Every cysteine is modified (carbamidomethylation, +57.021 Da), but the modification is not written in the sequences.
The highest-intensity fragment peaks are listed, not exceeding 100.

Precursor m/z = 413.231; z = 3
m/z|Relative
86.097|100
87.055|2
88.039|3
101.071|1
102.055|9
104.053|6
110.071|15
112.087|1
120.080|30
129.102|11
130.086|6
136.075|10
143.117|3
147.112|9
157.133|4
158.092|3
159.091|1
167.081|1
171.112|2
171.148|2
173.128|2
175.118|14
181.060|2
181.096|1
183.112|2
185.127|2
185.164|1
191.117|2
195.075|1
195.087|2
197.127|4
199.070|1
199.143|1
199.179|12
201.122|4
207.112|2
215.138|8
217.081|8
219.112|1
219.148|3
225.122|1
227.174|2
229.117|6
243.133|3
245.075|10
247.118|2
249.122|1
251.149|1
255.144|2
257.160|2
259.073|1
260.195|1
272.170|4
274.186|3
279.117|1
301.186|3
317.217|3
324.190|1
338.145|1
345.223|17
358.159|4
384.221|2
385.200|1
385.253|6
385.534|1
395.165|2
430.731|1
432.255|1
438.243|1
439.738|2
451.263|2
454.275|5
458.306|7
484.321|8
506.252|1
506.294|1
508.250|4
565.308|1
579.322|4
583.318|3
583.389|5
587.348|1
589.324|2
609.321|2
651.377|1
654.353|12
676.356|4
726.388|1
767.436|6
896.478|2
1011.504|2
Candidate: ILDEIAEHGIK
Posterior probability: 99%
Modified residues: none
Theoretical neutral mass: 1236.6714 Da
Intensity explained: 59%
Bonds covered: 9 of 10
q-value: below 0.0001
Measured neutral mass: 1236.671 Da
Peaks accounted for: 86.097 (immonium L/I), 110.071 (immonium H), 654.353 (y6), 199.179 (a2), 129.102 (y1-H2O), 245.075 (internal-DE), 102.055 (immonium E), 147.112 (y1), 217.081 (internal-DE-CO), 215.138 (internal-EI-CO), 229.117 (internal-LD), 767.436 (y7), 130.086 (y1-NH3), 454.275 (y4), 358.159 (internal-LDE), 201.122 (internal-LD-CO), 157.133 (internal-IA-CO), 583.318 (y5), 317.217 (y3), 243.133 (internal-EI), 143.117 (internal-GI-CO), 88.039 (immonium D), 227.174 (b2), 1011.504 (y9), 439.738 (y8-H2O++), 395.165 (internal-AEHG), 896.478 (y8), 185.127 (internal-IA), 384.221 (y7++), 195.087 (internal-HG), 171.112 (internal-GI), 324.190 (b3-H2O), 260.195 (y2), 225.122 (internal-EI-H2O), 565.308 (y5-H2O), 506.252 (y9++), 338.145 (internal-AEH)

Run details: Organism: Sparus aurata. Sample details: material: skin mucus; treatment: hypoxia. Proteolysis was carried out with trypsin. Instrument used: Q Exactive.